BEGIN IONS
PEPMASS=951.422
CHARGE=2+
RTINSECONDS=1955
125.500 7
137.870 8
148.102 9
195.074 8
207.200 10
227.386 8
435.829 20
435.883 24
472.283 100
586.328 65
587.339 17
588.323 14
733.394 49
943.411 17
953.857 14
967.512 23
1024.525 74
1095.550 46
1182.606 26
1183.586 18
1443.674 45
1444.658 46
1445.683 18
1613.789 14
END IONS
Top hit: DNTAGC(+57.02)TSAGPHFNPLSR
Match confidence: fairly high, 90%
Mods: carbamidomethylation on C6; Formula: C78H120N26O28S; Share of listed intensity explained: 63%; From protein: Superoxide dismutase [Cu-Zn] (SOD1, P00441); Protein's organism: Homo sapiens
Interpreted peaks: y4 (472.283); y5 (586.328); y6 (733.394); y8 (967.512); y9 (1024.525); y10 (1095.550); y11 (1182.606); y13 (1443.674)

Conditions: Sample source (organism): Homo sapiens. The data were collected using HCD fragmentation.